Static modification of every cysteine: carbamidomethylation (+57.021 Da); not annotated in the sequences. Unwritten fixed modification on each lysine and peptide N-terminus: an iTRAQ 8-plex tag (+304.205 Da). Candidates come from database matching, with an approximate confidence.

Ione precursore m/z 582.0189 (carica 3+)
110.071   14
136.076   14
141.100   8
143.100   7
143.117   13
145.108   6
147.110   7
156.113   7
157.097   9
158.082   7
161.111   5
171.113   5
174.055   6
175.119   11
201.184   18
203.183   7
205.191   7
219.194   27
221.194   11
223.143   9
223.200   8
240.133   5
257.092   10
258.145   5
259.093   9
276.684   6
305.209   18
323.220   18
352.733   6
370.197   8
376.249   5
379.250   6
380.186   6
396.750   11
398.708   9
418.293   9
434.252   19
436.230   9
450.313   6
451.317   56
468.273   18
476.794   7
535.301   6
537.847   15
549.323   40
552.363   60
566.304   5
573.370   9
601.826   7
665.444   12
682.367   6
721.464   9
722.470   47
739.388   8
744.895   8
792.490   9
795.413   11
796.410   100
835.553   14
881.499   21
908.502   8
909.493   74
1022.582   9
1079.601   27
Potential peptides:
- ETFGGILGLTK: 0.99
Elemental formula: C66[13C]14H134N18[15N]2O22; Calculated monoisotopic mass: 1743.0392 Da; Backbone bonds with an ion: 10 of 10; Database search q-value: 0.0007; Protein: Translocator of the inner chloroplast envelope membrane 110k (Tic110, B7GEF3); Measured neutral mass: 1743.035 Da; Stretches of unproven order: none
Assigned peaks:
mz,ion
143.117,int GI-CO
171.113,int GI
276.684,y2(2+)
305.209,whole tag
352.733,y4-H2O(2+)
434.252,b1
451.317,y1
535.301,b2
552.363,y2
665.444,y3
682.367,b3
722.470,y4
739.388,b4
796.410,b5
835.553,y5
881.499,a6
909.493,b6
1022.582,b7
1079.601,b8

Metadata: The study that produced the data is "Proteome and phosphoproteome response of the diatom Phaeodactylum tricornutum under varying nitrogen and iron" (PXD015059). The sample was sourced from Phaeodactylum tricornutum. Recorded for this sample: material: cells. The proteins had been digested by trypsin. Measured on LTQ Orbitrap Velos.